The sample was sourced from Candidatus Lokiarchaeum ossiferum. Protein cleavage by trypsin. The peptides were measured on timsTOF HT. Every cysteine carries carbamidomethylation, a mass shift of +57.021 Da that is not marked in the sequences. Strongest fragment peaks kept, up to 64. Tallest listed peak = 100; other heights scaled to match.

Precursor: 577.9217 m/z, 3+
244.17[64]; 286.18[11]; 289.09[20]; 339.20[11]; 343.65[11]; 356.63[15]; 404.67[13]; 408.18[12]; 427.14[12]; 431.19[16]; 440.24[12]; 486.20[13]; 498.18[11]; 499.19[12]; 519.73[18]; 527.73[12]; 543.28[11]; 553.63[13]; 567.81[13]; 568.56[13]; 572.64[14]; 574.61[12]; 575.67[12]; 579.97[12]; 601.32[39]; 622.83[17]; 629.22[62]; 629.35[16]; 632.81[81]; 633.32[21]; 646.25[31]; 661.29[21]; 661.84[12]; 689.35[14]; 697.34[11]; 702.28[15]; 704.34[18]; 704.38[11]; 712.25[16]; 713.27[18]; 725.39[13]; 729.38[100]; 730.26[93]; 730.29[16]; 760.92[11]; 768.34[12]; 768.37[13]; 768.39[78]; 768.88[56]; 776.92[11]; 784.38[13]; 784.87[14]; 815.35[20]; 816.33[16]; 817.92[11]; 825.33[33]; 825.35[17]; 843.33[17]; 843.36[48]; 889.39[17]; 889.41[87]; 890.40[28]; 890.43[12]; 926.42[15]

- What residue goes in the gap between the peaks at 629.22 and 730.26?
  The two peaks differ by 101.04; this matches threonine (T), residue mass 101.05.

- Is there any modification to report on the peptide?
  No modifications to list.

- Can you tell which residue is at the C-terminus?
  K = lysine.

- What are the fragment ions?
  m/z 244.17: y_2
m/z 601.32: y_5
m/z 729.38: y_6
m/z 889.41: y_7
m/z 427.14: b_3
m/z 498.18: b_4
m/z 629.22: b_5
m/z 730.26: b_6
m/z 843.36: b_7
m/z 543.28: y_9-H2O++
m/z 712.25: b_6-H2O
m/z 356.63: b_6-H2O++
m/z 825.33: b_7-H2O
m/z 815.35: a_7

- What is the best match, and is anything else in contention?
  {"CEHAMTICQEIDPK": "confident"}

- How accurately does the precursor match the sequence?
  The deviation from the calculated m/z of 577.9215 is +0.4 ppm.

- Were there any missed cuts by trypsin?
  Missed cleavages: none.

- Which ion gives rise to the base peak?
  Ion: y_6. m/z: 729.38. Corresponds to the last 6 residues (QEIDPK), charge 1+.

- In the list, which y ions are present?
  y2, y5, y6 and y7.